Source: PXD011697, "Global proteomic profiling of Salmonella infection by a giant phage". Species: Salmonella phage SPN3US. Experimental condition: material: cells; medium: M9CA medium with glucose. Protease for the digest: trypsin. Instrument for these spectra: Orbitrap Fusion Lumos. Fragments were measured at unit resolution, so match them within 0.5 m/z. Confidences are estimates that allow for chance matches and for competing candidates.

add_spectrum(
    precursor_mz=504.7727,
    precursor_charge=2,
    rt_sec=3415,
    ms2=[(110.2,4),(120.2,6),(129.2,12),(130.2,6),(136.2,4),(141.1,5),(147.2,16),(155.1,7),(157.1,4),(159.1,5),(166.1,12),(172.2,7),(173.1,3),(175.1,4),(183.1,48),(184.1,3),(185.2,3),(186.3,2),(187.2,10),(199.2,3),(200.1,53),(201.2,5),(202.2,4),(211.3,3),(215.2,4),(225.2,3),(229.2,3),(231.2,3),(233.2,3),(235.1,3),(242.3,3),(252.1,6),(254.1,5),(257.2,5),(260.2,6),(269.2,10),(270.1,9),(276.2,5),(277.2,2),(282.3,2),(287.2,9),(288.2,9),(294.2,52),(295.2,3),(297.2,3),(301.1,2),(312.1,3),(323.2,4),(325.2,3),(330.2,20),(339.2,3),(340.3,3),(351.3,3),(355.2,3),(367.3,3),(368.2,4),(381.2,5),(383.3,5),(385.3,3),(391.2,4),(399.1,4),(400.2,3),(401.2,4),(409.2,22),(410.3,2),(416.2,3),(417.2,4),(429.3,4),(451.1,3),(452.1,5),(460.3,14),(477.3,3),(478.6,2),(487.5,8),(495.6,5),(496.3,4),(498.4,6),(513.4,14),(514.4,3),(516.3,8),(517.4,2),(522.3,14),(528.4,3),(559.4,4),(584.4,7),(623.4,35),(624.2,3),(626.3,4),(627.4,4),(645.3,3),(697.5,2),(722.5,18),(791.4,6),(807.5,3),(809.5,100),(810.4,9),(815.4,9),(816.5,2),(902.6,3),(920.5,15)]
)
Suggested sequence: AQSVTLDFK, confident
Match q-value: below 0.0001
Ion assignments:
120.2,imm F
129.2,y(1)-H2O
147.2,y(1)
172.2,a(2)
183.1,b(2)-NH3
200.1,b(2)
269.2,b(3)-H2O
276.2,y(2)-H2O
287.2,b(3)
294.2,y(2)
368.2,b(4)-H2O
409.2,y(3)
410.3,y(3) iso1
460.3,y(8)-H2O(2+)
522.3,y(4)
623.4,y(5)
624.2,y(5) iso1
722.5,y(6)
791.4,y(7)-H2O
809.5,y(7)
810.4,y(7) iso1
920.5,y(8)-NH3